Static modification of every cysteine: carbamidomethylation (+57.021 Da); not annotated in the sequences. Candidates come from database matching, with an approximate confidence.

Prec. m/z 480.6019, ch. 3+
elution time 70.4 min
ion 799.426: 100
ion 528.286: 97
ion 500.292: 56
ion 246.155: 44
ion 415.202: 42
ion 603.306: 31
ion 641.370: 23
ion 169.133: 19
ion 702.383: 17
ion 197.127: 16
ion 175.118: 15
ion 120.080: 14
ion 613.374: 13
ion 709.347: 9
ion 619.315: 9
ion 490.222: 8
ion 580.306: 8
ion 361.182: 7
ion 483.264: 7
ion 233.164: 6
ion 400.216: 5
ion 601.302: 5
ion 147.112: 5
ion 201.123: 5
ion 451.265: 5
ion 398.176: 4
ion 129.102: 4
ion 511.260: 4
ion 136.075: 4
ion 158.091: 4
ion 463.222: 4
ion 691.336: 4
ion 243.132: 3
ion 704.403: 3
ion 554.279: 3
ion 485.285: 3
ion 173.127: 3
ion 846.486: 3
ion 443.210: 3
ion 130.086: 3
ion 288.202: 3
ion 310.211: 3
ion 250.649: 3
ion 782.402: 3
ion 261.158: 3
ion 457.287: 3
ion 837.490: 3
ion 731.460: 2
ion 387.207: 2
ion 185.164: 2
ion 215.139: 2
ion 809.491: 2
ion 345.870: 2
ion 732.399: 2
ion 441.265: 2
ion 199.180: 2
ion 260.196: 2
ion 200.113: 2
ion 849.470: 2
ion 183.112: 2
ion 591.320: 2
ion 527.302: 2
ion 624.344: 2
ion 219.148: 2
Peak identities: 175.118: y_1 | 246.155: y_2 | 361.182: y_3 | 490.222: y_4 | 603.306: y_5 | 799.426: y_7 | 400.216: y_7++ | 200.113: b_1 | 415.202: b_3 | 528.286: b_4 | 641.370: b_5 | 837.490: b_7 | 158.091: y_1-NH3 | 782.402: y_7-NH3 | 398.176: b_3-NH3 | 511.260: b_4-NH3 | 624.344: b_5-NH3 | 387.207: a_3 | 500.292: a_4 | 613.374: a_5 | 809.491: a_7 | 169.133: internal PV-CO | 197.127: internal PV | 215.139: internal IE-CO | 243.132: internal IE | 310.211: internal IPV | 554.279: internal PVIED
Assignment: [+43.0058]-RTNIIPVIEDAR (confidence 70%) / [+43.0058]-RTNIIPVLEDAR (confidence 30%)
Mass alone cannot separate the I and L versions.

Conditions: The biological material was derived from Homo sapiens. The proteins had been digested by trypsin. These are HCD spectra.